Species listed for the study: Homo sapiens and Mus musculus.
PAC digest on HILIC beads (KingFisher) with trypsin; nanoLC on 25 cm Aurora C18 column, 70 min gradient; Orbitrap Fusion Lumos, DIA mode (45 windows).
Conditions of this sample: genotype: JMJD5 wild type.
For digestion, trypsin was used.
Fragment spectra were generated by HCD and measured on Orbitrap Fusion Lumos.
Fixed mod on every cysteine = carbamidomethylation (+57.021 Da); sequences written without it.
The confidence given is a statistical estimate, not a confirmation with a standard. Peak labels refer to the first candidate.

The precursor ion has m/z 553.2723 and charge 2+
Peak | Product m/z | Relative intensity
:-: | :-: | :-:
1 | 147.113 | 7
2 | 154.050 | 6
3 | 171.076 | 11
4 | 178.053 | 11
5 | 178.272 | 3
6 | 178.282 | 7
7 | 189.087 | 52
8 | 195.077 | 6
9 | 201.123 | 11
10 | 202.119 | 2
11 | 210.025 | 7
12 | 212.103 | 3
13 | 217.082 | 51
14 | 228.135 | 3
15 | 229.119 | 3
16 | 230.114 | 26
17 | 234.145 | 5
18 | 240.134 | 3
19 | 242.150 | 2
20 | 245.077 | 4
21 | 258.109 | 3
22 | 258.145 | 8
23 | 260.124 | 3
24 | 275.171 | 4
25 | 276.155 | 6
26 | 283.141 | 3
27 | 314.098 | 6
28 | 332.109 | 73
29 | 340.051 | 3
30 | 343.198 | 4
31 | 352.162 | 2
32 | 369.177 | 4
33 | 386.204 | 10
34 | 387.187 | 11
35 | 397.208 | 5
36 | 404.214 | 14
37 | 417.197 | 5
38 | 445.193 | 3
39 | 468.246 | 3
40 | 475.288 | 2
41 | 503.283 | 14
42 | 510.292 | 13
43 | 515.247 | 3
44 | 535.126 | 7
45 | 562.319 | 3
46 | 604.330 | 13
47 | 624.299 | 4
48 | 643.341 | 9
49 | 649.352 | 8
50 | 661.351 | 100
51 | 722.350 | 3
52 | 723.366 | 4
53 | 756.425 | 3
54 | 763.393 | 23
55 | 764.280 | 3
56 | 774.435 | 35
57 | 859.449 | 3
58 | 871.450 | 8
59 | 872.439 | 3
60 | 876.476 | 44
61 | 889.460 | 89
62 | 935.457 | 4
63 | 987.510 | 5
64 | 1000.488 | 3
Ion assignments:
147.113 y1+ +K
276.155 y2+ +E
404.214 y3+ +Q
503.283 y4+ +V
604.330 y5+ +T
661.351 y6+ +G
774.435 y7+ +L
889.460 y8+ +D
217.082 b2+ +SE
332.109 b3+ +D
445.193 b4+ +L
258.145 y2-H2O+
386.204 y3-H2O+
387.187 y3-NH3+
643.341 y6-H2O+
756.425 y7-H2O+
871.450 y8-H2O+
872.439 y8-NH3+
1000.488 y9-H2O+
314.098 b3-H2O+
189.087 a2+
417.197 a4+
201.123 int(TV)
228.135 int(VQ)
229.119 int(DL)
230.114 int(QE-CO)
245.077 int(ED)
258.109 int(QE)
Likeliest peptide: SEDLGTVQEK
Assignment confidence: 0.99
Elemental formula: C45H76N12O20 | Calculated monoisotopic mass: 1104.5299 Da | Share of listed intensity explained: 72% | Precursor neutral mass: 1104.530 Da